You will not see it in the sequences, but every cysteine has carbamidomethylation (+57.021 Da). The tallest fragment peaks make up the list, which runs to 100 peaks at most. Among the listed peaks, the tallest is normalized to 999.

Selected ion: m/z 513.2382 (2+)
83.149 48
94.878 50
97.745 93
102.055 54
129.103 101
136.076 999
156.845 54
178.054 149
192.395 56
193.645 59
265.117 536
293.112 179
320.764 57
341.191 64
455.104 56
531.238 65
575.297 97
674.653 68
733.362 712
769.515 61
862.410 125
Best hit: YEGTFSHGK
Estimated confidence: 99%
Precursor error: +0.4 ppm
Explained intensity: 78%
Backbone bonds with an ion: 4 of 8
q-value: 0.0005
Measured neutral mass: 1024.462 Da
Residues whose order the peaks leave open: G3-T4, F5-S6, H7-K9
Peaks accounted for:
- 341.191: y3
- 575.297: y5
- 733.362: y7
- 862.410: y8
- 293.112: b2
- 129.103: y1-H2O
- 265.117: a2
- 102.055: immonium E
- 136.076: immonium Y

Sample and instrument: Sample from Flavobacterium johnsoniae. Experimental condition: strain: CJ1827 (streptomycin-resistant derivative of ATCC 17061); material: cell lysate; medium: Casitone Yeast Extract (CYE); extract: anti-GFP co-immunoprecipitation after DSSO cross-linking. enzyme=trypsin. The measurements were made on Q Exactive Plus. The peak lists were processed by MaxQuant, which moves fragments of known charge to their 1+ m/z.